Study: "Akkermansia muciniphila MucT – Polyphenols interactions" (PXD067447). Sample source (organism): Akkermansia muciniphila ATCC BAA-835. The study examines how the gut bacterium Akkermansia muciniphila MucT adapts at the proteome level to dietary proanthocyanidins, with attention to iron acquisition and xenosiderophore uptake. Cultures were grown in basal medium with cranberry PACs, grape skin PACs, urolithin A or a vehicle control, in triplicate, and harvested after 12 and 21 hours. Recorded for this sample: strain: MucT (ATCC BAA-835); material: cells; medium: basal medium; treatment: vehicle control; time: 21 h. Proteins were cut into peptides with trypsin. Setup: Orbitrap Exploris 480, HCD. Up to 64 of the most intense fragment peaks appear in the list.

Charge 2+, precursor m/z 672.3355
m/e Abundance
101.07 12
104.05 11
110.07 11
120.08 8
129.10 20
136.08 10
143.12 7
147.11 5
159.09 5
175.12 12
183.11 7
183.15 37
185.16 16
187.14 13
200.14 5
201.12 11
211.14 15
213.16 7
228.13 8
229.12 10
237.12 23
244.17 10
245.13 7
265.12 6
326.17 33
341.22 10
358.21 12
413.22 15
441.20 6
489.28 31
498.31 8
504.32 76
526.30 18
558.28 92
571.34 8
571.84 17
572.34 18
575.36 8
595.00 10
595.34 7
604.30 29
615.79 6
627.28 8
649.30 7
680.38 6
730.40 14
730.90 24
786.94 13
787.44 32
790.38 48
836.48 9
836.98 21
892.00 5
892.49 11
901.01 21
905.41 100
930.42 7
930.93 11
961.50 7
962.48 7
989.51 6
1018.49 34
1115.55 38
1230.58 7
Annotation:
- y1, 175.12
- y5, 489.28
- y6, 604.30
- y7, 790.38
- y8, 905.41
- y9, 1018.49
- y10, 1115.55
- y10(2+), 558.28
- y11, 1230.58
- y11(2+), 615.79
- b2, 229.12
- b3, 326.17
- a2, 201.12
- PL-28 internal, 183.15
- PL internal, 211.14
- DPLD internal, 441.20
- PLDWD internal, 627.28
- Imm-W, 159.09
ID: IDPLDWDGSGIR (0.99)
Matched intensity: 47% | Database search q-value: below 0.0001 | Protein match: AsmA-like C-terminal domain-containing protein (Amuc_1323, B2UKM4) | Taxon: Akkermansia muciniphila | Measured neutral mass: 1342.656 Da | Order not fixed by the main ion series: G8-I11